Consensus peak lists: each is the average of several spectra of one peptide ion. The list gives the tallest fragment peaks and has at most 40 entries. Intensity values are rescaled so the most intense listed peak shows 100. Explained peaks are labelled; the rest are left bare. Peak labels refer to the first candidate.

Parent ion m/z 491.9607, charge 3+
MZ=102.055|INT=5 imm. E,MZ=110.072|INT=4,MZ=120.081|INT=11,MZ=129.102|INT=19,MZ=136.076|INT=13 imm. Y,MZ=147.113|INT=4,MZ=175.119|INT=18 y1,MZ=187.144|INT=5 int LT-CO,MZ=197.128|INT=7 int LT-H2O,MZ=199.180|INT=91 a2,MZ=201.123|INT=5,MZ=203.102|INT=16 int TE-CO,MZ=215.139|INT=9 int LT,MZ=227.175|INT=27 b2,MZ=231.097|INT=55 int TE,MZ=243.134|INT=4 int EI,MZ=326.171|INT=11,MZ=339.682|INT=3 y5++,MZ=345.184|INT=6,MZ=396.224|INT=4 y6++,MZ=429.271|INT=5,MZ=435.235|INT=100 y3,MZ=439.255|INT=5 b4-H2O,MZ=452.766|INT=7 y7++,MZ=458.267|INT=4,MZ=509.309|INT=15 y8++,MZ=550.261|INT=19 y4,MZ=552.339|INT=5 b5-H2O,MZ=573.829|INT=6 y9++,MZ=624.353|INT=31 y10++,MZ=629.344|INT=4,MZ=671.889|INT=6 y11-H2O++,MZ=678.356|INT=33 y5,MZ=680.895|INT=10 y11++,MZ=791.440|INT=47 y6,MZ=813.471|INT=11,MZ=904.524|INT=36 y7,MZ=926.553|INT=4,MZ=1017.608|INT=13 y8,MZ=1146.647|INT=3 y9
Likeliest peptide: LLTEIIIKDPYR
Probability: 99%
Molecular formula: C69H116N16O19; Intensity explained: 87%; Order not fixed by the main ion series: P10-Y11

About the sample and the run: The sample derives from Escherichia coli. Spectra were acquired by HCD fragmentation.